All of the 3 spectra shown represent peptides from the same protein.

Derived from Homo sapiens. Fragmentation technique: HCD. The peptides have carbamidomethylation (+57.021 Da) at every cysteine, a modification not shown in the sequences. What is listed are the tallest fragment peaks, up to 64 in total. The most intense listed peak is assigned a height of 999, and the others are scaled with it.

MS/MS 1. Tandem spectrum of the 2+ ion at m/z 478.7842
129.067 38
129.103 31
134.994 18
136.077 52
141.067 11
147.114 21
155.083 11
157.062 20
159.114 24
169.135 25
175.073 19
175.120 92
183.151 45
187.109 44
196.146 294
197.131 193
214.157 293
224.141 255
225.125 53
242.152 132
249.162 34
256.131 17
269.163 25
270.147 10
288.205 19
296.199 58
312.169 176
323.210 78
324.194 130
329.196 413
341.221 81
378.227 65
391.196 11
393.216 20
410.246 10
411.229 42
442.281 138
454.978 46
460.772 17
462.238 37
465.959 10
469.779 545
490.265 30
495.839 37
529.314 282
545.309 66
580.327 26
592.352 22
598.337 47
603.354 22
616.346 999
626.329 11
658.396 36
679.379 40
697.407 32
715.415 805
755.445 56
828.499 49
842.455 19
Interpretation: QLVSSLPGR
Match confidence: confident, 99%
Marked peaks: 616.346 = y6 | 715.415 = y7 | 469.779 = precursor-H2O 2+ | 329.196 = y3 | 214.157 = a2 | 529.314 = y5 | 224.141 = b2-H2O | 312.169 = y3-NH3 | 442.281 = y4 | 242.152 = b2 | 324.194 = b3-NH3 | 175.120 = y1 | 341.221 = b3 | 323.210 = b3-H2O | 225.125 = b2-NH3 | 828.499 = y8 | 598.337 = y6-H2O | 187.109 = internal-VS | 411.229 = b4-NH3 | 697.407 = y7-H2O | 159.114 = internal-VS-CO | 157.062 = internal-SS-H2O | 175.073 = internal-SS | 155.083 = internal-PG | 410.246 = b4-H2O

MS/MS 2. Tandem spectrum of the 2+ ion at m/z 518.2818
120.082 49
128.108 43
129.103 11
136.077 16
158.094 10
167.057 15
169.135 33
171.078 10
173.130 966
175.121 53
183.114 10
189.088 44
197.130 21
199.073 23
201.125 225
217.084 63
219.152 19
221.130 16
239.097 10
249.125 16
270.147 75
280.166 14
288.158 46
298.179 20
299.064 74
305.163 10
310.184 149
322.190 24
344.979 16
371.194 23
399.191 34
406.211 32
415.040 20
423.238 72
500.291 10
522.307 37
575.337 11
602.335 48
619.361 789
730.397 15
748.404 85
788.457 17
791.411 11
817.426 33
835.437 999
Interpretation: SISEPVTFR
Match confidence: confident, 99%
Marked peaks: 835.437 = y7 | 173.130 = a2 | 619.361 = y5 | 201.125 = b2 | 310.184 = y5 2+ | 748.404 = y6 | 270.147 = b3-H2O | 423.238 = y3 | 217.084 = internal-SE | 175.121 = y1 | 120.082 = imm(F) | 602.335 = y5-NH3 | 288.158 = b3 | 189.088 = internal-SE-CO | 522.307 = y4 | 399.191 = b4-H2O | 169.135 = internal-PV-CO | 817.426 = y7-H2O | 406.211 = y3-NH3 | 322.190 = y2 | 199.073 = internal-SE-H2O | 197.130 = internal-PV | 298.179 = internal-PVT | 221.130 = internal-TF-CO | 249.125 = internal-TF | 730.397 = y6-H2O | 280.166 = internal-PVT-H2O | 305.163 = y2-NH3 | 183.114 = b2-H2O | 158.094 = y1-NH3

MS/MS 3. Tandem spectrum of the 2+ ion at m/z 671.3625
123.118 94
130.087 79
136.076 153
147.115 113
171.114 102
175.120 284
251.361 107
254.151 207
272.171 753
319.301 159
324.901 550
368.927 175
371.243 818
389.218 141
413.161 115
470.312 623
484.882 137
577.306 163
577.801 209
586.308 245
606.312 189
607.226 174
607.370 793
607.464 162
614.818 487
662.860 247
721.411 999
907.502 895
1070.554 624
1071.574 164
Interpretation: IGTYWNHVVPR
Match confidence: confident, 99%
Marked peaks: 721.411 = y6 | 907.502 = y7 | 371.243 = y3 | 607.370 = y5 | 272.171 = y2 | 1070.554 = b9 | 470.312 = y4 | 614.818 = y10 2+ | 175.120 = y1 | 586.308 = y9 2+ | 577.801 = y9-NH3 2+ | 254.151 = b3-H2O | 606.312 = y10-NH3 2+ | 577.306 = y9-H2O 2+ | 136.076 = imm(Y) | 171.114 = b2

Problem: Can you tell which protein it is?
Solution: Tectonin beta-propeller repeat-containing protein 2 (TECPR2, O15040).

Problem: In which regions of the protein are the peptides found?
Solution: SISEPVTFR (3-11), QLVSSLPGR (105-113), IGTYWNHVVPR (1105-1115).

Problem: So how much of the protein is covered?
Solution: Of 1411 residues, they cover 29 (2%).